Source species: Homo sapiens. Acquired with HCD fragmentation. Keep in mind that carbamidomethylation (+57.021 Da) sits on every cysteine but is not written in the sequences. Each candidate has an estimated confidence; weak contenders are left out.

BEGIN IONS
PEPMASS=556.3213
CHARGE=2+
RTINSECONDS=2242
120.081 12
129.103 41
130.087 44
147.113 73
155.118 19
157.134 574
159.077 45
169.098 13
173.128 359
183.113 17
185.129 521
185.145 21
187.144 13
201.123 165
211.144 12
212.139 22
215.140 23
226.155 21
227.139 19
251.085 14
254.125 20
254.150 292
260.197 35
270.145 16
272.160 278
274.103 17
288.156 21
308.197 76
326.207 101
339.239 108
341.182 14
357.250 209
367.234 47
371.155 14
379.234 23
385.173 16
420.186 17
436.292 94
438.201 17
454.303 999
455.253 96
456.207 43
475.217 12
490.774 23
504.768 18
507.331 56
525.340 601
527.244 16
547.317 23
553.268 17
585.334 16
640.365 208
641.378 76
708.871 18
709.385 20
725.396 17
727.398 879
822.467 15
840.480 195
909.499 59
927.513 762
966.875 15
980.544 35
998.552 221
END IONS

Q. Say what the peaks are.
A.
* 147.11 = y1
* 260.20 = y2
* 357.25 = y3
* 454.30 = y4
* 525.34 = y5
* 640.37 = y6
* 727.40 = y7
* 840.48 = y8
* 927.51 = y9
* 998.55 = y10
* 185.13 = b2
* 272.16 = b3
* 129.10 = y1-H2O
* 130.09 = y1-NH3
* 339.24 = y3-H2O
* 436.29 = y4-H2O
* 709.39 = y7-H2O
* 822.47 = y8-H2O
* 909.50 = y9-H2O
* 455.25 = y9-H2O++
* 980.54 = y10-H2O
* 490.77 = y10-H2O++
* 254.15 = b3-H2O
* 367.23 = b4-H2O
* 157.13 = a2
* 547.32 = prec-H2O++
* 159.08 = int AS
* 169.10 = int AP
* 173.13 = int SL-CO
* 183.11 = int SL-H2O
* 201.12 = int SL
* 211.14 = int PL
* 270.15 = int SLS-H2O
* 274.10 = int SDA
* 288.16 = int SLS
* 308.20 = int PPL
* 371.16 = int SDAP
* 379.23 = int APPL

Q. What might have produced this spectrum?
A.
#1 LASLSDAPPLK - 99%

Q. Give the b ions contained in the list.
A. b2 and b3.

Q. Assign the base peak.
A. m/z: 454.303 | Ion: y4 | Description: the last 4 residues (PPLK), charge 1+